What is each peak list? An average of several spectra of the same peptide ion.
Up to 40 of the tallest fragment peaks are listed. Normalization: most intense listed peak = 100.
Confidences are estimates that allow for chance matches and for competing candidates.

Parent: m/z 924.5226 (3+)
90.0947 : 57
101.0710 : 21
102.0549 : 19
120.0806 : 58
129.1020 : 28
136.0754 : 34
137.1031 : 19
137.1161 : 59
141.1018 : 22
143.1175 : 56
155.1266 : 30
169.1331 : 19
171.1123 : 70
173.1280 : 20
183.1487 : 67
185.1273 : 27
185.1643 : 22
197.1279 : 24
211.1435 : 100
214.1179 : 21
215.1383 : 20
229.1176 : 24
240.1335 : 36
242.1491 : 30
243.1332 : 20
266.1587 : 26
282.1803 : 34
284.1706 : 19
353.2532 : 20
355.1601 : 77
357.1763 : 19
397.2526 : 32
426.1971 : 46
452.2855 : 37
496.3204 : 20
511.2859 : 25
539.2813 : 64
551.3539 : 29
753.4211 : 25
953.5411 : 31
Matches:
1. AVAPLVPAADALVLDSTTLSIEQVIEK(+8.01) - 0.90
Chemical formula: C118[13C]6H211N27[15N]2O41
Calculated mass: 2770.5459 Da
Backbone bonds with an ion: 10 of 26
From protein: Cytidylate kinase (cmk, P0A6I0)
Protein positions: 189-215
Taxon: Escherichia coli
Annotated peaks: y1 = 155.1266, y2 = 284.1706, y3 = 397.2526, y4 = 496.3204, y6 = 753.4211, y8 = 953.5411, b2 = 171.1123, b3 = 242.1491, b5 = 452.2855, b6 = 551.3539, y1-H2O = 137.1161, y2-H2O = 266.1587, a2 = 143.1175, internal PAA = 240.1335, internal APL = 282.1803, internal PAAD = 355.1601, internal EQV = 357.1763, internal PAADA = 426.1971, internal PAADAL = 539.2813, immonium Q = 101.0710, immonium E = 102.0549

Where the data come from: The sample is from Escherichia coli. Fragmentation type: HCD.